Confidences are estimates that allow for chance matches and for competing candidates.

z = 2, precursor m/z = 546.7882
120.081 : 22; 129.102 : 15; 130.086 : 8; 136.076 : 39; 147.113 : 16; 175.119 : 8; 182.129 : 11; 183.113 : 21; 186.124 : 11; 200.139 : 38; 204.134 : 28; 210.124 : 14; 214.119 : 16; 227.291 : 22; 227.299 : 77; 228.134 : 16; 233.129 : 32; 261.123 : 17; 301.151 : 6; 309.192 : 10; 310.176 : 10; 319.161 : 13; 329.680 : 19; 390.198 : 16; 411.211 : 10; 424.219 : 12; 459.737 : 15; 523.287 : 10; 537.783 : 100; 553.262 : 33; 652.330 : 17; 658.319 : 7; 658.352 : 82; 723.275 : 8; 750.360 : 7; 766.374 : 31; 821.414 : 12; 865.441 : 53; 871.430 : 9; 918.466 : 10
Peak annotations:
* 147.11 = y(1) +K
* 204.13 = y(2) +G
* 319.16 = y(3) +D
* 390.20 = y(4) +A
* 553.26 = y(5) +Y
* 652.33 = y(6) +V
* 766.37 = y(7) +N
* 865.44 = y(8) +V
* 228.13 = b(2) +QV
* 129.10 = y(1)-H2O
* 130.09 = y(1)-NH3
* 186.12 = y(2)-H2O
* 301.15 = y(3)-H2O
* 210.12 = b(2)-H2O
* 309.19 = b(3)-H2O
* 310.18 = b(3)-NH3
* 424.22 = b(4)-NH3
* 523.29 = b(5)-NH3
* 871.43 = b(8)-H2O
* 200.14 = a(2)
* 537.78 = p-H2O^2+
* 214.12 = internal VN
* 136.08 = Imm-Y
Matches:
1. QVVNVYADGK 99%
Mods: none
Error: +0.7 ppm
Explained intensity: 58%
Measured neutral mass: 1091.562 Da
Stretches of unproven order: Q1-V2

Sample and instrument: Origin (species): Homo sapiens. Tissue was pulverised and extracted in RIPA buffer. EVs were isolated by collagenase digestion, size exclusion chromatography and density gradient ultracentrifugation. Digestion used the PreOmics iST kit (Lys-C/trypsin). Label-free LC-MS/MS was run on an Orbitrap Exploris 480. Protease used: trypsin. Acquisition details: instrument Orbitrap Exploris 480, fragmentation HCD.